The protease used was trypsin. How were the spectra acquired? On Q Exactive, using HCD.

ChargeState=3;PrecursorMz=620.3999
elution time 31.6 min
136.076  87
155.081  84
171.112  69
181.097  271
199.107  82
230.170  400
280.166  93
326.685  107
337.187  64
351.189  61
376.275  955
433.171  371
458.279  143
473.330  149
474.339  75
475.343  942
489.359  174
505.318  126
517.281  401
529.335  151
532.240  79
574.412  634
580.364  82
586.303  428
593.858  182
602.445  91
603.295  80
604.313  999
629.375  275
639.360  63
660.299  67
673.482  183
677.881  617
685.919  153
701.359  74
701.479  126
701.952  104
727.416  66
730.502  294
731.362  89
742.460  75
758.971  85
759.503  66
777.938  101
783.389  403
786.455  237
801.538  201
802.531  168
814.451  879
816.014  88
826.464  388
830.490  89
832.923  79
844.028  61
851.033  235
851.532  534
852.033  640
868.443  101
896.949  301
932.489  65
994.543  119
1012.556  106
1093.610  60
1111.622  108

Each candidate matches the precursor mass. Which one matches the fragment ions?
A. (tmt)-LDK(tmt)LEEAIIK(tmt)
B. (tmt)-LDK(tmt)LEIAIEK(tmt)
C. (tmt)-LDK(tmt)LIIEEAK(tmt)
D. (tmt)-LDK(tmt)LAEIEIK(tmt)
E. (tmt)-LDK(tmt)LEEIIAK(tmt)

Option A: (tmt)-LDK(tmt)LEEAIIK(tmt). Matches among the b and y ions: 12 for A, 7 for B, 4 for C, 6 for D and 8 for E.

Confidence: 99%
Explained peaks:
376.275  y1
489.359  y2
602.445  y3
673.482  y4
802.531  y5
758.971  y9^2
458.279  b2
529.335  b5^2
593.858  b6^2
629.375  b7^2
685.919  b8^2
742.460  b9^2
230.170  intact tag